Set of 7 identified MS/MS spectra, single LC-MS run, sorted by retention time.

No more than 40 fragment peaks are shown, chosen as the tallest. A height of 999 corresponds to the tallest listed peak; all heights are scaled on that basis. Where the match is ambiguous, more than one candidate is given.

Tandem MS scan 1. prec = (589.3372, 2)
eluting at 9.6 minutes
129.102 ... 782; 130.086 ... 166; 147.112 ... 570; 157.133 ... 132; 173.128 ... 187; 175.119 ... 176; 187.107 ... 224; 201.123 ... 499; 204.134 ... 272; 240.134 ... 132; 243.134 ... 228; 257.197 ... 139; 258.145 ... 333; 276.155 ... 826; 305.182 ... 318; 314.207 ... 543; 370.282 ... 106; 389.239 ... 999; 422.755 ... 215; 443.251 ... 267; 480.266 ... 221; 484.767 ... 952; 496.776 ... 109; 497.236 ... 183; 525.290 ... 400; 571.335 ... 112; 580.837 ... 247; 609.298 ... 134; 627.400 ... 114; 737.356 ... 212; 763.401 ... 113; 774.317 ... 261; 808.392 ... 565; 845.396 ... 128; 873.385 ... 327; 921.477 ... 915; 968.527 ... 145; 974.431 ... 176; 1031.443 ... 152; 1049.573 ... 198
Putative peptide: KKLAQFEASR
Confidence: 0.99
Chemical formula: C52H88N16O15 | Cleavages seen: 6 of 9 | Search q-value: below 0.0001
Peak assignments: 175.119 y1, 257.197 b2, 370.282 b3, 525.290 y9²⁺, 609.298 y5, 737.356 y6, 808.392 y7, 921.477 y8, 1049.573 y9

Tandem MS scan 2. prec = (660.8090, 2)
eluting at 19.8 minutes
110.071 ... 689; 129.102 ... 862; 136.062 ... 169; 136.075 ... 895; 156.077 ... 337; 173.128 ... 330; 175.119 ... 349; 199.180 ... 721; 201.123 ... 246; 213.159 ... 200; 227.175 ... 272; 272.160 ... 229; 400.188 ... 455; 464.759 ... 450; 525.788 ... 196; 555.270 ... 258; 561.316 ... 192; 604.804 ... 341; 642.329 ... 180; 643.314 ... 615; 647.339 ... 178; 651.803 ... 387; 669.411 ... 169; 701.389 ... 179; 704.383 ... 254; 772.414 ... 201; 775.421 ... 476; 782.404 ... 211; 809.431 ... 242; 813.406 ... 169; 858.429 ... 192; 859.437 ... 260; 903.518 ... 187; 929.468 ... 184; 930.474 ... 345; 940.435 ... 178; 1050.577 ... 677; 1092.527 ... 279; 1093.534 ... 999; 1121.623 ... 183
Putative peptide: SSCDRWGLSGPR
Confidence: 0.90
Chemical formula: C54H85N19O18S | Cleavages seen: 3 of 11 | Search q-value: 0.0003
Peak assignments: 175.119 y1, 464.759 y8²⁺, 651.803 parent-H2O²⁺, 772.414 y7

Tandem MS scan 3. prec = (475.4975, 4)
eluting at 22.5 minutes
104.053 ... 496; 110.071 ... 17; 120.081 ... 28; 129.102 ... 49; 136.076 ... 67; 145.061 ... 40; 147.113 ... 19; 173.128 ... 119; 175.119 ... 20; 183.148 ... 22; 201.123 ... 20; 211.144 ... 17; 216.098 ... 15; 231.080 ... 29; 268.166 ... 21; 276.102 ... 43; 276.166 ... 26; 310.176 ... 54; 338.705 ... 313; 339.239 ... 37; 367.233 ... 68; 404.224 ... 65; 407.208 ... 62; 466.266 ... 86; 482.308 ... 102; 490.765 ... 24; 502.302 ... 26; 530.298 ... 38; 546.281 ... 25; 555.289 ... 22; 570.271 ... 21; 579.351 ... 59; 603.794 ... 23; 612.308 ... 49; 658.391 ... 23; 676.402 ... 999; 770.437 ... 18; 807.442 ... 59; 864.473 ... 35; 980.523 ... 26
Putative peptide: KGLADTALKTADSGYMTR
Confidence: 0.90
Chemical formula: C80H135N23O28S | Cleavages seen: 5 of 17 | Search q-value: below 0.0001
Peak assignments: 104.053 immonium M, 136.076 immonium Y, 175.119 y1, 276.166 y2, 407.208 y3, 570.271 y4, 770.437 b8
Probably mixed in: SGMPLGVYK [z=2] - 145.061 b2, 147.113 y1, 276.102 b3, 310.176 y2, 466.266 y4, 579.351 y5, 676.402 y6, 807.442 y7

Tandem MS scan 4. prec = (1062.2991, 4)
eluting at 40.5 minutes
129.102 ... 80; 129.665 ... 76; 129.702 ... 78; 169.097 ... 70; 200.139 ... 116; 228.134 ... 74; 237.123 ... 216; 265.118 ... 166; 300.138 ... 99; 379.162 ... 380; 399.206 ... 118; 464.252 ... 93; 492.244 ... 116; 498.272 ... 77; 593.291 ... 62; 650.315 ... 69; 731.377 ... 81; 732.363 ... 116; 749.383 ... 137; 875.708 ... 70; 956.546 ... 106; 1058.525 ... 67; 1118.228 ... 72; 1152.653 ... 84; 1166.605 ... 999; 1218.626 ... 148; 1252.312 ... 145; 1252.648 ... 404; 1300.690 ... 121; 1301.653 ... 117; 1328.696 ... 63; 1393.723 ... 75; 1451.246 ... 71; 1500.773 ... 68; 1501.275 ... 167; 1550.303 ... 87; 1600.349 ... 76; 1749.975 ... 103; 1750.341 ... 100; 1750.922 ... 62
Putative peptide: TYNITGVPAMVVVDADGKELGRTGYVPGRTPAQYVEFFK
Confidence: 0.90
Chemical formula: C193H297N49O57S | Cleavages seen: 11 of 38 | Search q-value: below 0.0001
Peak assignments: 129.102 y1-H2O, 169.097 int(PA), 200.139 int(NI-CO), 228.134 int(NI), 237.123 a2, 265.118 b2, 300.138 int(PAM), 379.162 b3, 399.206 int(VPAM), 464.252 a4, 492.244 b4, 498.272 int(PAMVV), 593.291 b5, 650.315 b6, 731.377 b7-H2O, 732.363 b7-NH3, 749.383 b7, 1166.605 y32³⁺, 1218.626 y34³⁺, 1252.312 y35³⁺, 1252.648 y35³⁺ M+1, 1300.690 y23²⁺, 1328.696 b13-NH3, 1393.723 y25²⁺, 1451.246 y26²⁺, 1500.773 y27²⁺, 1501.275 y27²⁺ M+1, 1550.303 y28²⁺

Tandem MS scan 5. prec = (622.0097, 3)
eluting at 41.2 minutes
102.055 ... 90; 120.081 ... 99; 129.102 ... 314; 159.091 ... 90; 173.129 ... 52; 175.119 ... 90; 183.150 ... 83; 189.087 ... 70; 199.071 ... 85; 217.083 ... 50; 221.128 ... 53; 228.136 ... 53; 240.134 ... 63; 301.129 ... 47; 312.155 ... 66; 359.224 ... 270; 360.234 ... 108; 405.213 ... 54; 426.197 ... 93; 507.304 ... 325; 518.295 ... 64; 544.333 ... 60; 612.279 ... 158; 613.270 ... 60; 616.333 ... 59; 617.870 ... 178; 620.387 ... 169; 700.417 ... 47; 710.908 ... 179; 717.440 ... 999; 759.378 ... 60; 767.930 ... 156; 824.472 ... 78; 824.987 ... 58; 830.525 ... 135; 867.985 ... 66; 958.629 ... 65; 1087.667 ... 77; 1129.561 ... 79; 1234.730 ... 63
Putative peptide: ESLNWFEKLPLFGKR
Confidence: 0.99
Chemical formula: C89H134N22O22 | Cleavages seen: 12 of 14 | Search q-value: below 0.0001
Peak assignments: 102.055 a1, 120.081 immonium F, 159.091 immonium W, 175.119 y1, 189.087 a2, 199.071 b2-H2O, 217.083 b2, 228.136 int(LN), 301.129 int(NW), 312.155 b3-H2O, 359.224 y6²⁺, 360.234 y3, 405.213 int(FEK), 426.197 b4-H2O, 507.304 y4, 518.295 int(FEKL), 544.333 y9²⁺, 612.279 b5-H2O, 616.333 parent-NH3³⁺, 617.870 y10²⁺, 620.387 y5, 700.417 y6-NH3, 710.908 y11²⁺, 717.440 y6, 767.930 y12²⁺, 824.472 y13²⁺, 830.525 y7, 867.985 y14²⁺, 1087.667 y9, 1129.561 b9-H2O, 1234.730 y10

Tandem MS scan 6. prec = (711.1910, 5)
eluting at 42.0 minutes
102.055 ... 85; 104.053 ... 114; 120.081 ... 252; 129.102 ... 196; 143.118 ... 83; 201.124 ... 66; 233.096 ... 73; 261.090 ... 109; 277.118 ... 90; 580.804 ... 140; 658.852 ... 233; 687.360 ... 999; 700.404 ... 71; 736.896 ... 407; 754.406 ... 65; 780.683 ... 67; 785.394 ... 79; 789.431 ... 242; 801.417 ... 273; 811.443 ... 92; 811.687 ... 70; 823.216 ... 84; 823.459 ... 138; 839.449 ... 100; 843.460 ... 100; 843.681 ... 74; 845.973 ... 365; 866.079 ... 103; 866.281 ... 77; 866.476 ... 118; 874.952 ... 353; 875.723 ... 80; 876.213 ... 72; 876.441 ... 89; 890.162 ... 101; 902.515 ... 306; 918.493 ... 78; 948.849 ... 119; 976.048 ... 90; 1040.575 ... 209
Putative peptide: GKGAVEGWVAVVRPGNILFEVGGVTESQAREALR
Confidence: 0.90
Chemical formula: C157H255N47O47 | Cleavages seen: 11 of 33 | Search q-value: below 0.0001
Peak assignments: 102.055 immonium E, 120.081 immonium F, 201.124 int(VT), 277.118 int(FE), 580.804 y10²⁺, 658.852 y12²⁺, 687.360 y13²⁺, 736.896 y14²⁺, 785.394 b8, 789.431 b16²⁺, 801.417 y15²⁺, 845.973 b17²⁺, 866.476 y24³⁺, 874.952 y16²⁺, 890.162 y25³⁺, 902.515 b18²⁺, 976.048 b19²⁺, 1040.575 b20²⁺

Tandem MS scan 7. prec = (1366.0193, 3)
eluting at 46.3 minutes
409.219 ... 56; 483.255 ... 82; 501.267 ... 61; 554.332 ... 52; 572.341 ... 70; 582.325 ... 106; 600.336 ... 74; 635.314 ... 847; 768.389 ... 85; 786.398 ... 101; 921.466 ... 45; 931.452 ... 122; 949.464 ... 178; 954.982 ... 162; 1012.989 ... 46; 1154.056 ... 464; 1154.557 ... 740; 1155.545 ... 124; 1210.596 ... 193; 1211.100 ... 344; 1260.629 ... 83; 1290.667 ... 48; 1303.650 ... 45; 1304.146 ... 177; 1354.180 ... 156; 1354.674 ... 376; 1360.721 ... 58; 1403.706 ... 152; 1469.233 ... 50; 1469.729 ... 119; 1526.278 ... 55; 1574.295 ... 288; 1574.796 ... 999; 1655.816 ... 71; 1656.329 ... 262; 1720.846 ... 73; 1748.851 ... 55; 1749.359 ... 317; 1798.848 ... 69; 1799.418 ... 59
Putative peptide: VGIGSSVGEYPLMVTSVLPGEDGSTVVAGNAVRFDPESFR
Confidence: 0.90
Chemical formula: C180H283N47O60S | Cleavages seen: 13 of 39 | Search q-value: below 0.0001
Peak assignments: 409.219 y3, 483.255 b6-H2O, 501.267 b6, 572.341 a7, 582.325 b7-H2O, 600.336 b7, 635.314 y5, 768.389 b9-H2O, 786.398 b9, 921.466 a10, 931.452 b10-H2O, 949.464 b10, 954.982 y18²⁺, 1154.056 y22²⁺, 1154.557 y22²⁺ M+1, 1210.596 y23²⁺, 1211.100 y23²⁺ M+1, 1303.650 y25²⁺, 1354.180 y26²⁺, 1354.674 y26²⁺ M+1, 1403.706 y27²⁺, 1469.233 y28²⁺, 1469.729 y28²⁺ M+1, 1574.295 y30²⁺, 1574.796 y30²⁺ M+1, 1655.816 y31²⁺, 1656.329 y31²⁺ M+1, 1748.851 y33²⁺

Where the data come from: Sample: Akkermansia muciniphila ATCC BAA-835. Sample details: strain: MucT (ATCC BAA-835); material: cells; medium: basal medium; treatment: vehicle control; time: 21 h. Proteolytic enzyme: trypsin. Measured on Orbitrap Exploris 480 (HCD).